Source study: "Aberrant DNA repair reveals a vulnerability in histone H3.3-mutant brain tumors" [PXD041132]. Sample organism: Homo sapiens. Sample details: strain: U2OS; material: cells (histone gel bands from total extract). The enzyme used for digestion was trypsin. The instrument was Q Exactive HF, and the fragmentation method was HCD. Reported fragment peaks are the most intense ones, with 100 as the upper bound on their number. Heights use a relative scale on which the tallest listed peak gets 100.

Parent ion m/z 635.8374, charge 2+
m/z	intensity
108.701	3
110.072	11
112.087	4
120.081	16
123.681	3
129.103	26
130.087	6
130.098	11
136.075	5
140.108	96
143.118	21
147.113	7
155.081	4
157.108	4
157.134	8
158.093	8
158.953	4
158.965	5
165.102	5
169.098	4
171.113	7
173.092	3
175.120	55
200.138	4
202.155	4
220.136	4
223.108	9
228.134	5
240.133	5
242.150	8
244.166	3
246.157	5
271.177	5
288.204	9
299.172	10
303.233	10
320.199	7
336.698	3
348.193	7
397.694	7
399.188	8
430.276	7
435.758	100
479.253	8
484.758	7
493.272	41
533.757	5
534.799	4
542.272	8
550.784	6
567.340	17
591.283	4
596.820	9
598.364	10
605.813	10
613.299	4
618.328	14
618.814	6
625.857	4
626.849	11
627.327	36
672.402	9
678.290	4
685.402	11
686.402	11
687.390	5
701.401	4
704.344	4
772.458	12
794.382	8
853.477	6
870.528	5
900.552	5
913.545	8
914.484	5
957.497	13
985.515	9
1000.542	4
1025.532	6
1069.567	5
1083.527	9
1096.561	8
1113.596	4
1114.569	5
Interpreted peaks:
175.120,y1 +R
246.157,y2 +A
430.276,y3 +K[Propionyl]
567.340,y4 +H
435.758,y6^2 +FR
493.272,y7^2 +D
550.784,y8^2 +D
171.113,b2 +AV
704.344,b6
1025.532,b8 +HK[Propionyl]
1096.561,b9 +A
157.108,y1-H2O
158.093,y1-NH3
853.477,y6-NH3
484.758,y7-NH3^2
1083.527,y8-NH3
542.272,y8-NH3^2
143.118,a2
627.327,precursor-NH3^2
110.072,H immonium
112.087,R-NH3 immonium
120.081,F immonium
Matches:
* AVDDFRHK[Propionyl]AR	0.90
Mass error: +1.9 ppm
Bond coverage: 7 of 9
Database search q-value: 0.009
Organism: Homo sapiens